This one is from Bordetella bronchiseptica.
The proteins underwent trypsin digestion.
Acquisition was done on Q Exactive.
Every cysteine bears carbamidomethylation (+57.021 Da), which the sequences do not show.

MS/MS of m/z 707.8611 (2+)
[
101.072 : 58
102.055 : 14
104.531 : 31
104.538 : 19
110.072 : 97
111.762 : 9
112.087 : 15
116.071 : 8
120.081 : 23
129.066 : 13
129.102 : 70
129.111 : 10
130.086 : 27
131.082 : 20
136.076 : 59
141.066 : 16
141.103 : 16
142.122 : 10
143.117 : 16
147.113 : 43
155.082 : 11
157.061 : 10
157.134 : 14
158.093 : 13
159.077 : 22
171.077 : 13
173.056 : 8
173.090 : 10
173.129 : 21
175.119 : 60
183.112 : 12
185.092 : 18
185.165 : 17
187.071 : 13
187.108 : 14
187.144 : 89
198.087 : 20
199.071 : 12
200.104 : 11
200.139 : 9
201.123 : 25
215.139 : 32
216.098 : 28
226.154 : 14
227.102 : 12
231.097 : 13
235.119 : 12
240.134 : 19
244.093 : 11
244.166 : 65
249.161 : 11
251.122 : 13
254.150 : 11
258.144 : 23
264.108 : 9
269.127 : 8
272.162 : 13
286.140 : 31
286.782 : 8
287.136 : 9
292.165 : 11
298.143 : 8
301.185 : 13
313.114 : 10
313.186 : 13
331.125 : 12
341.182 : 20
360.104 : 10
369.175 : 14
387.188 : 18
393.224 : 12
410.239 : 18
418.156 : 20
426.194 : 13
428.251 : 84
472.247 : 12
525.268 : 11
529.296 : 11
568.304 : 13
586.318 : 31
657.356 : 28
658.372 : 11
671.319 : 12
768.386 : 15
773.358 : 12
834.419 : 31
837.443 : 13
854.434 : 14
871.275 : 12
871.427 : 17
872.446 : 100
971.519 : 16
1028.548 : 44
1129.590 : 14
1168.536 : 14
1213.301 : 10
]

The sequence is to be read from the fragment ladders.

Precursor: m/z 707.8611; charge: 2+; neutral mass: 1413.708 Da.

y ladder as read from the C-terminus, with water plus a proton (19.018) as the base:
y1 147.113: +128.095 = K
y2 244.166: +97.053 = P
y4 428.251: +184.085 = a mass that would fit P + S
y5 529.296: +101.045 = T
y6 586.318: +57.022 = G
y7 657.356: +71.038 = A
y9 872.446: +215.090 = a mass that would fit N + T, or Q + S
y10 971.519: +99.073 = V
y11 1028.548: +57.029 = G
y12 1129.590: +101.042 = T
Interval from the last y ion to the full peptide (MH+): 285.12 = a mass that would fit E + R

b ladder, starting at 1.007 for a proton, read from the N-terminus:
b2 173.056: +172.049 = a mass that would fit D + G
b3 286.140: +113.084 = L/I
b4 387.188: +101.048 = T

Result: (172.049 Da)LTGV(215.090 Da)AGT(184.085 Da)PK, incomplete where a mass is shown. L = Leu or Ile.

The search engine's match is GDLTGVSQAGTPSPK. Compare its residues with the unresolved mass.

The gap of 172.049 is GD, calculated 172.048.
The gap of 215.090 is SQ, calculated 215.091.
The gap of 184.085 is PS, calculated 184.085.
Its calculated mass is 1413.710 Da, and the precursor gives 1413.708.

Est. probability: 0.99
Assignments: 872.446: y9, 428.251: y4, 129.102: y1-H2O, 244.166: y2, 101.072: Imm-Q, 1028.548: y11, 147.113: y1, 286.140: b3, 586.318: y6, 657.356: y7, 130.086: y1-NH3, 258.144: a3, 387.188: b4, 410.239: y4-H2O, 971.519: y10, 768.386: y8-NH3, 226.154: y2-H2O, 369.175: b4-H2O, 854.434: y9-H2O, 1129.590: y12, 568.304: y6-H2O, 313.186: y3-H2O, 272.162: internal-LTG, 254.150: internal-LTG-H2O, 529.296: y5, 525.268: b6-H2O, 287.136: internal-SQA, 173.056: b2, 269.127: internal-SQA-H2O